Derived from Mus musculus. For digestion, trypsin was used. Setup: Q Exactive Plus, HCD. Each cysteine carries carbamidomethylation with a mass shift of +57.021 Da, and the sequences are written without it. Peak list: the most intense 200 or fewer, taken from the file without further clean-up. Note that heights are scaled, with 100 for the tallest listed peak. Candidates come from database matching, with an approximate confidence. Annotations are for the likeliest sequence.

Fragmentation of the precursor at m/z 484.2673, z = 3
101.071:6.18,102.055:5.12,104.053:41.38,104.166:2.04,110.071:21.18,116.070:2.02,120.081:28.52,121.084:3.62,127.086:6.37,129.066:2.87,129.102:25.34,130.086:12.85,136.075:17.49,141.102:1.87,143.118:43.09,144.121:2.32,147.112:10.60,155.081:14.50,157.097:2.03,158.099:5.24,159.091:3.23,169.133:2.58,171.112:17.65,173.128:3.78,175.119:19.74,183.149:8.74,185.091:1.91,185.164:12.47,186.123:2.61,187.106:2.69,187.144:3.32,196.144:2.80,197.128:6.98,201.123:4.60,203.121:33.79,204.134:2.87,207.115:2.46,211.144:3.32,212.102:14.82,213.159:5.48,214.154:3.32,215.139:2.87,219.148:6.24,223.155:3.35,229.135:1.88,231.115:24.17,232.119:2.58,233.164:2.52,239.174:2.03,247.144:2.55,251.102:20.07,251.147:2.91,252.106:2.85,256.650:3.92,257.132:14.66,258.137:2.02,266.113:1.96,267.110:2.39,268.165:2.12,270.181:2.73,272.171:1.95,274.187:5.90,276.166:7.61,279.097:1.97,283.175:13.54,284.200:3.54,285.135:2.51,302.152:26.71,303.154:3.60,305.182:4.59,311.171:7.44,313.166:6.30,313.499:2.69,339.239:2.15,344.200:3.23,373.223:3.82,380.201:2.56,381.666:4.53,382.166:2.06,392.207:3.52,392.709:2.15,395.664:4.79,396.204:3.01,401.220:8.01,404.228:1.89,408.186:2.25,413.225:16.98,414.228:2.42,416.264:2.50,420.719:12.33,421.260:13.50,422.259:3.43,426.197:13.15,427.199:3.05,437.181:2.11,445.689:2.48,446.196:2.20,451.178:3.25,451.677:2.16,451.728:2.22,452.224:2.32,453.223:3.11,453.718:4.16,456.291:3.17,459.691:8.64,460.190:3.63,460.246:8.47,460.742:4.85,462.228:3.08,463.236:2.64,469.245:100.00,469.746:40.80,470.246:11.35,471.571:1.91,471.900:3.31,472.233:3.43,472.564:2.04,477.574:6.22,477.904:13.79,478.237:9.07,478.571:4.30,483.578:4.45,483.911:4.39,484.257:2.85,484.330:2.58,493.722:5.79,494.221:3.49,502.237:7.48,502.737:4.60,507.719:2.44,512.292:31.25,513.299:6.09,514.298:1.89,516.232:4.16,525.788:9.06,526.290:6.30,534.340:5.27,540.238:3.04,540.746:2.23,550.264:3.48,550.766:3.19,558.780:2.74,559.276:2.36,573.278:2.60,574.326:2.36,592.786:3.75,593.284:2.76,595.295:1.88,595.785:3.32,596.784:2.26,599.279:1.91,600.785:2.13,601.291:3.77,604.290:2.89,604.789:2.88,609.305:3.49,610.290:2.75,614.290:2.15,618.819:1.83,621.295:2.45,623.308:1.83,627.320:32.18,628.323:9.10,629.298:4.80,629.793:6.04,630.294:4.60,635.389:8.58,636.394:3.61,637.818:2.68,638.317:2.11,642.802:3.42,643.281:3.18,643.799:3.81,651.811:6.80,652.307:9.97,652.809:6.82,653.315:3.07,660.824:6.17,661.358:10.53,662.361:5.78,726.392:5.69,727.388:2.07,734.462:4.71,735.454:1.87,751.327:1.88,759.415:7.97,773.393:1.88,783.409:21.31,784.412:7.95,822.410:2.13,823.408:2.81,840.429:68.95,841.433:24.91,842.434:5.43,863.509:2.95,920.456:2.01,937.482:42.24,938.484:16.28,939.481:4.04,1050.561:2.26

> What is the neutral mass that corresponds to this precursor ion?
Mass (neutral) 1449.780 Da, computed as (m/z − 1.00728) × 3.

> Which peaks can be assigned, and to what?
175.12: y1 | 276.17: y2 | 413.23: y3 | 207.12: y3++ | 512.29: y4 | 256.65: y4++ | 627.32: y5 | 726.39: y6 | 783.41: y7 | 392.21: y7++ | 840.43: y8 | 420.72: y8++ | 937.48: y9 | 469.25: y9++ | 1050.56: y10 | 525.79: y10++ | 171.11: b2 | 302.15: b3 | 401.22: b4 | 609.31: y5-H2O | 610.29: y5-NH3 | 823.41: y8-NH3 | 920.46: y9-NH3 | 143.12: a2 | 373.22: a4 | 127.09: int. PG-CO | 129.10: int. GV-CO | 155.08: int. PG | 157.10: int. GV | 183.15: int. LP-CO | 185.16: int. VL-CO | 203.12: int. MV-CO | 211.14: int. LP | 212.10: int. PGG | 213.16: int. VL | 231.12: int. MV | 268.17: int. LPG | 311.17: int. PGGV | 344.20: int. LMV | 426.20: int. PGGVD | 104.05: imm(M) | 110.07: imm(H) | 144.12: a2 iso1 | 232.12: int. MV iso1 | 303.15: b3 iso1 | 392.71: y7++ iso1 | 414.23: y3 iso1 | 427.20: int. PGGVD iso1 | 469.75: y9++ iso1 | 470.25: y9++ iso2 | 513.30: y4 iso1 | 514.30: y4 iso2 | 526.29: y10++ iso1 | 628.32: y5 iso1 | 784.41: y7 iso1 | 841.43: y8 iso1 | 842.43: y8 iso2 | 938.48: y9 iso1 | 939.48: y9 iso2

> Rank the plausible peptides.
GLMVLPGGVDVHTR
Assignment confidence: 99%
Not ruled out: -

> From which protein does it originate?
Dihydropyrimidinase-related protein 4 (Dpysl4, O35098), residues 62 to 75.